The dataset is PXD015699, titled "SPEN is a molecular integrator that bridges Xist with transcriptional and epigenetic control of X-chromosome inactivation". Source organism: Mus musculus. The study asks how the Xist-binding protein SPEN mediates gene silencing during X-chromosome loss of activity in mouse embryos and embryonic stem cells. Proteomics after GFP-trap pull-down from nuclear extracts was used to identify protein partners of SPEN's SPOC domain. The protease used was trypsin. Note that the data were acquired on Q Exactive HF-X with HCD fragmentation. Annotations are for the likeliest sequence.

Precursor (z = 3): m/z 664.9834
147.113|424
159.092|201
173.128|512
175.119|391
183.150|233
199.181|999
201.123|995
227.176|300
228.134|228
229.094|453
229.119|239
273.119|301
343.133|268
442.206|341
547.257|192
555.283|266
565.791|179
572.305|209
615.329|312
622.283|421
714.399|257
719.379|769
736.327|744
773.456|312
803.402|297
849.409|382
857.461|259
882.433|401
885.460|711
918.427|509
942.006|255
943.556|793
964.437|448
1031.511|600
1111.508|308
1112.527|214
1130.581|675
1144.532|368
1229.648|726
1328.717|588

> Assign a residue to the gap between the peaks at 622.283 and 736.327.
The interval measures 114.044 and matches asparagine (N), residue mass 114.043.

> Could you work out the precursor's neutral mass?
Multiplying (m/z − 1.00728) by 3 gives a neutral mass of 1991.928 Da.

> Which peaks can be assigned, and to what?
147.113 → y1+
622.283 → y5+
736.327 → y6+
849.409 → y7+
964.437 → y8+
1111.508 → y9+
572.305 → b5+
719.379 → b6+
882.433 → b7+
1144.532 → b9+
547.257 → y9-H2O++
555.283 → b5-NH3+

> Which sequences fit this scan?
KISENFYFDLNSEQMK - firm, 99%

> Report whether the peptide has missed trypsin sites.
1; cleavage was missed after K1.